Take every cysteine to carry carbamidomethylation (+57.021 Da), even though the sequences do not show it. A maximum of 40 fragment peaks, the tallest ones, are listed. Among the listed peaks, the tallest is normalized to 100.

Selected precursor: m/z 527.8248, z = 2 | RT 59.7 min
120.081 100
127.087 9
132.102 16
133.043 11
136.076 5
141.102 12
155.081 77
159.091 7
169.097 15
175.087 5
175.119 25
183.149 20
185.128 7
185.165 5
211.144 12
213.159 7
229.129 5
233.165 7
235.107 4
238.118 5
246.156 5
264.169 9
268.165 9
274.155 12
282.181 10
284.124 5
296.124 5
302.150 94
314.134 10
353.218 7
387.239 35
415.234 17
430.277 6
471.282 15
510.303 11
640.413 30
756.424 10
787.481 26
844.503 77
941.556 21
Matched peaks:
m/z 120.081: imm(F)
m/z 127.087: int. PG-CO
m/z 141.102: int. PA-CO
m/z 155.081: int. PG
m/z 169.097: int. PA
m/z 175.119: y1+
m/z 183.149: a2+
m/z 185.128: int. AI
m/z 211.144: b2+
m/z 229.129: y2-NH3+
m/z 246.156: y2+
m/z 264.169: y5++
m/z 268.165: b3+
m/z 282.181: int. LPA
m/z 302.150: int. PGF
m/z 353.218: int. PAIA
m/z 387.239: a4+
m/z 415.234: b4+
m/z 430.277: y4+
m/z 471.282: y9++
m/z 510.303: b5-H2O+
m/z 640.413: y6+
m/z 787.481: y7+
m/z 844.503: y8+
m/z 941.556: y9+
Assignment: LPGFLPAIAR
How sure: 99%
Next best: none
Calculated mass: 1053.6335 Da | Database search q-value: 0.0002 | Protein match: Dethiobiotin synthase (Synpcc7942_2112, Q31LC7) | Location: 170-179 | Organism: Synechococcus elongatus | Residues whose order the peaks leave open: A7-I8

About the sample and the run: Sample: Synechococcus elongatus PCC 7942 = FACHB-805. Isolated thylakoid membranes digested in-solution with trypsin (Rapigest, ammonium bicarbonate), C18 StageTip desalting; nanoLC-MS/MS on a Q Exactive in data-dependent top-10 mode; label-free quantification in Progenesis QI. Sample details: strain: PCC 7942; material: isolated thylakoid membranes; genotype: wild type; medium: BG11; treatment: growth light (40 µmol photons m-2 s-1); time: 14 days. Protein cleavage by trypsin. Spectra from Q Exactive.